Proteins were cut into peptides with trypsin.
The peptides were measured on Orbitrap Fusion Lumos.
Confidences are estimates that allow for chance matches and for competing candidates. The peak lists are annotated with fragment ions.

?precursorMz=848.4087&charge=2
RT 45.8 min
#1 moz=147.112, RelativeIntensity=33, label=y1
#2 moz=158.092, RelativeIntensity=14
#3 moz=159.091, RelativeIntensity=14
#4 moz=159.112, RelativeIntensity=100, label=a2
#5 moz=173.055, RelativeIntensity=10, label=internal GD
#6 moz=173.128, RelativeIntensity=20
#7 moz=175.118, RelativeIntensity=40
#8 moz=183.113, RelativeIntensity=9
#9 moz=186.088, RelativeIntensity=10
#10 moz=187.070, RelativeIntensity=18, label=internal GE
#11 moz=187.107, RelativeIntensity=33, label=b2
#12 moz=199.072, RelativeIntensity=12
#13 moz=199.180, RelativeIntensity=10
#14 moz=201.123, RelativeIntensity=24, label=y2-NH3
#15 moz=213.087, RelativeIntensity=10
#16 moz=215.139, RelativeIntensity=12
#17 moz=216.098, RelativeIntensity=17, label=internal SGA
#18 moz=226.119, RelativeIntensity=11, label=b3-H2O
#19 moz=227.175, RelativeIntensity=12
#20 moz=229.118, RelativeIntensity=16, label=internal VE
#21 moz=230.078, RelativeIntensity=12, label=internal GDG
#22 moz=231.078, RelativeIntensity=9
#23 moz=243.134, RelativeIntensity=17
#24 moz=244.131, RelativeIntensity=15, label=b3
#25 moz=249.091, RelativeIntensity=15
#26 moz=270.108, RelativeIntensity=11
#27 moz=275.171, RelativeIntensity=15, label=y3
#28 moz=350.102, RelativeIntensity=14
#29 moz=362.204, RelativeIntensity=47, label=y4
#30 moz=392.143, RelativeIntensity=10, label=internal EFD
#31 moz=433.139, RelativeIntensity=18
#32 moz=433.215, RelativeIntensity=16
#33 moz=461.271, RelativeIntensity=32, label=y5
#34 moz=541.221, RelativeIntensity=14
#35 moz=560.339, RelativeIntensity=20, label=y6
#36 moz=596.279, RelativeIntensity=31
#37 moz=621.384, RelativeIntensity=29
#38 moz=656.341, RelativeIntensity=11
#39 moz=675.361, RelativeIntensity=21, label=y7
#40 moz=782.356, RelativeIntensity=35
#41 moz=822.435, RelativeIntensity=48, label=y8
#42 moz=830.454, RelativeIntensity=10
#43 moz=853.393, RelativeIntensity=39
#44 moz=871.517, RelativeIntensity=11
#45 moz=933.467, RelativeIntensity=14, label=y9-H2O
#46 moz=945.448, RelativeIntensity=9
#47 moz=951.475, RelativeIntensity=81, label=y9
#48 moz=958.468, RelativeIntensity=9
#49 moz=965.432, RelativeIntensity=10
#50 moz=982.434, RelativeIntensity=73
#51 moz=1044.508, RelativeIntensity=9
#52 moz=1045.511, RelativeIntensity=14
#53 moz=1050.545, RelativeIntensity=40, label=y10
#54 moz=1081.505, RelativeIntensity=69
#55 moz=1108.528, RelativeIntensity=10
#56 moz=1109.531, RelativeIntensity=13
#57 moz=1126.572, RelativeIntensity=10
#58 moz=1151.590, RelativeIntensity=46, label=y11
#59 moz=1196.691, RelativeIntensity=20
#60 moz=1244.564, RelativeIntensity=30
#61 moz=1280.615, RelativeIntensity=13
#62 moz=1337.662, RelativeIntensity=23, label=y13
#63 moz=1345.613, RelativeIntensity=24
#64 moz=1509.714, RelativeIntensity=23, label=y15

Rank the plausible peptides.
- SVGDGETVEFDVVSGAK (confidence 99%)